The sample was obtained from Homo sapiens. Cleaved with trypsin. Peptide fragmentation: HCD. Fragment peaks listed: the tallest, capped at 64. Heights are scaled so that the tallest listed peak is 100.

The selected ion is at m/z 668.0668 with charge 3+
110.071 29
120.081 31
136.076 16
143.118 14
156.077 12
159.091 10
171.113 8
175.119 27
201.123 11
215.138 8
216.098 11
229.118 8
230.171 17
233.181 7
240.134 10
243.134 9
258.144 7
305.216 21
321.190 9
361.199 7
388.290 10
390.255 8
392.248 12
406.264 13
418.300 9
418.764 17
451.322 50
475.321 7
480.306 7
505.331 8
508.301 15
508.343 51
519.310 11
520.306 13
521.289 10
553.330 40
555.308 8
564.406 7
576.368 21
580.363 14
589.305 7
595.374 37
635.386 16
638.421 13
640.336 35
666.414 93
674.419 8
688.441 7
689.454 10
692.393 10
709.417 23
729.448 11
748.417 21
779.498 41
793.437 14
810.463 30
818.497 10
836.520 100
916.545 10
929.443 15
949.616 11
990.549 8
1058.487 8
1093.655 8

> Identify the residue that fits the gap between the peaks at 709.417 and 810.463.
The spacing comes out at 101.046. That corresponds to threonine (T), residue mass 101.048.

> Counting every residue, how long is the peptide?
It contains 14 residues.

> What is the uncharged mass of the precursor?
2001.179 Da, from (m/z − 1.00728) × 3.

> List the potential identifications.
  (+304.21)-TFIIGISGVTNSGK(+304.21)	almost certain, 99%

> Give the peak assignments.
451.322,y1
508.343,y2
595.374,y3
709.417,y4
810.463,y5
406.264,b1
553.330,b2
666.414,b3
779.498,b4
836.520,b5
1093.655,b8
692.393,y4-NH3
793.437,y5-NH3
638.421,a3
143.118,int(IG-CO)
171.113,int(IG)
201.123,int(IS)
216.098,int(TN)
240.134,int(GIS-H2O)
258.144,int(GIS)
120.081,imm(F)
305.216,intact tag

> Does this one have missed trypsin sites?
There are none.

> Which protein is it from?
Nicotinamide riboside kinase 1 (NMRK1, Q9NWW6), residues 3 to 16.

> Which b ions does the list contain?
b1, b2, b3, b4, b5 and b8.